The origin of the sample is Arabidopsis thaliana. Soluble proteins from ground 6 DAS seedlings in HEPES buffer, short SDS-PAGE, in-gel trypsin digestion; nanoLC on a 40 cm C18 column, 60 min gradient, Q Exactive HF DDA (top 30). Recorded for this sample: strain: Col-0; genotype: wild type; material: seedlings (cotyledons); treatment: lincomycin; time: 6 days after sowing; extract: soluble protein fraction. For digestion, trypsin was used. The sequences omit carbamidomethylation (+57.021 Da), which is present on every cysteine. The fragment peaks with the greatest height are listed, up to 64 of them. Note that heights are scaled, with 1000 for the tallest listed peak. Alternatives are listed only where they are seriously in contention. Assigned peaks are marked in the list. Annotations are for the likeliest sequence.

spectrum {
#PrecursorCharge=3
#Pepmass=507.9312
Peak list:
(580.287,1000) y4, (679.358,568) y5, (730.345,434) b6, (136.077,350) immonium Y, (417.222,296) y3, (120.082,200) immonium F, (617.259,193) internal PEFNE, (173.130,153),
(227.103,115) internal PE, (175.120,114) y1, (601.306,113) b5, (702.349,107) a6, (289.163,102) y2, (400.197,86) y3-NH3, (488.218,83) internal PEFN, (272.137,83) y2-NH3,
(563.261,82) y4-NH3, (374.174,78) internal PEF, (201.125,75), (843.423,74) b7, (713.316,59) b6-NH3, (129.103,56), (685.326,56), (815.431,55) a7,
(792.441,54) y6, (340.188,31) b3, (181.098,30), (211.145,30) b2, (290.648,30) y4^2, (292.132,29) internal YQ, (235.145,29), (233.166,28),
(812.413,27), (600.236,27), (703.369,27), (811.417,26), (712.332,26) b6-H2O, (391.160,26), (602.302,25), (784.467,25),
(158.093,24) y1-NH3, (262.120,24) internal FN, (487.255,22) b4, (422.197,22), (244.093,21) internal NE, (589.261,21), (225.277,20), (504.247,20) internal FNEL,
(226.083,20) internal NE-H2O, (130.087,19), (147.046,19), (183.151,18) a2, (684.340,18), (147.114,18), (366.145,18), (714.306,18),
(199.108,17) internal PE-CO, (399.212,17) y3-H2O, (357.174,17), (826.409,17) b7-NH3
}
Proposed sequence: IPEFNELVYQNR
Estimated confidence: 0.99
Could also be: none close
PTMs: none
Chemical formula: C69H104N18O21
Theoretical neutral mass: 1520.7623 Da
Intensity explained: 85%
Cleavages seen: 10 of 11
Neutral mass: 1520.772 Da
Stretches of unproven order: I1-P2